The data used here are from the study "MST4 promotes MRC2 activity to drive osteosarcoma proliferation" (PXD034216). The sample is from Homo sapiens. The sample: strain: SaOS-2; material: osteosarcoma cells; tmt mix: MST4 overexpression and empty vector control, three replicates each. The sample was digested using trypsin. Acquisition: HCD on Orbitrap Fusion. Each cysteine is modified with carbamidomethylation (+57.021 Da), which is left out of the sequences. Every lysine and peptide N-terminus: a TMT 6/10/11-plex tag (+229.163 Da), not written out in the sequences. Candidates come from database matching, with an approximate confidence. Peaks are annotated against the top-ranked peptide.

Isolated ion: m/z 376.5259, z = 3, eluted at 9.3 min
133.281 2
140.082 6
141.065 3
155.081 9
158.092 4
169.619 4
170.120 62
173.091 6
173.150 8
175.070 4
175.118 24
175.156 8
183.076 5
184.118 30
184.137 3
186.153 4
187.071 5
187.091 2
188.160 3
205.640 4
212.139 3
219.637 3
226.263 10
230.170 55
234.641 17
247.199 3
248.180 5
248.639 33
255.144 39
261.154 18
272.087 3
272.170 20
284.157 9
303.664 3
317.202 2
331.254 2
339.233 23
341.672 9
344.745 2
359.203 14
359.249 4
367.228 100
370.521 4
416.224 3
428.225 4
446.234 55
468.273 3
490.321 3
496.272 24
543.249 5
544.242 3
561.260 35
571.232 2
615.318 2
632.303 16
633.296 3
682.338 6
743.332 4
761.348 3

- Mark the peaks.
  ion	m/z
y(1)-NH3	158.092
int SS	175.070
y(1)	175.118
b(1) 2+	184.118
int AD	187.071
cleaved tag	230.170
b(2) 2+	248.639
y(2)-NH3	255.144
y(2)	272.170
b(3) 2+	284.157
a(1)	339.233
b(4) 2+	341.672
y(3)	359.203
b(1)	367.228
prec-H2O 3+	370.521
y(4)-H2O	428.225
y(4)	446.234
a(2)	468.273
b(2)	496.272
y(5)-H2O	543.249
y(5)-NH3	544.242
y(5)	561.260
y(6)	632.303
b(4)	682.338
y(7)-H2O	743.332
y(7)	761.348

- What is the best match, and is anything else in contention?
  HEADSSPR, 0.99

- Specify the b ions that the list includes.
  b1, b2, b3 and b4.

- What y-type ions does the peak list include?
  y1, y2, y3, y4, y5, y6 and y7.

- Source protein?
  HCLS1-associated protein X-1 (HAX1, O00165), residues 243 to 250.

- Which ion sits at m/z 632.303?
  Identity of m/z 632.303: y(6) - the last 6 residues (ADSSPR), charge 1+.